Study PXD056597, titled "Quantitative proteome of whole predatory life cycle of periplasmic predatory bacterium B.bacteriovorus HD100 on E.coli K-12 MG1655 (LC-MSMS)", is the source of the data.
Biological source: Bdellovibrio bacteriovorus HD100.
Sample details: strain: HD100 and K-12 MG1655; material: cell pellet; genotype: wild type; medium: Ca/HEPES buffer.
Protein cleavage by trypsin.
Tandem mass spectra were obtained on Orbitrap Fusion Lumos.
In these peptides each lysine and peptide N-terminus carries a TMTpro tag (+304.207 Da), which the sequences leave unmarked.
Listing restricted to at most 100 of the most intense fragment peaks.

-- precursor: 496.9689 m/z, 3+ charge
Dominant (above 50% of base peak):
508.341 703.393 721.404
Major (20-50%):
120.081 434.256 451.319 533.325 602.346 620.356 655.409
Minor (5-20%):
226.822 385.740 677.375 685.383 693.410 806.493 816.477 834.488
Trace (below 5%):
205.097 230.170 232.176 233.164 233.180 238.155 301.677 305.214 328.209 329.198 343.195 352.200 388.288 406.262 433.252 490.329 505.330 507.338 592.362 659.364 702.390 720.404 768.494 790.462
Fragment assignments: imm. F (120.081), int(FG) (205.097), tag ion (305.214), y3^2 (328.209), a1 (406.262), b1 (434.256), y1 (451.319), y2-H2O (490.329), a2 (505.330), y2 (508.341), b2 (533.325), a3 (592.362), b3-H2O (602.346), b3 (620.356), y3 (655.409), a4 (693.410), b4-H2O (703.393), b4 (721.404), y4 (768.494), a5 (806.493), b5-H2O (816.477), b5 (834.488)
Shortlist:
- EVSTLFGK (near certain)
Mods: only the fixed ones; Calculated monoisotopic mass: 1487.8845 Da; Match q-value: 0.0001; Source protein: Phenylalanine--tRNA ligase beta subunit (pheT, Q6MMJ1); Order taken from the database: none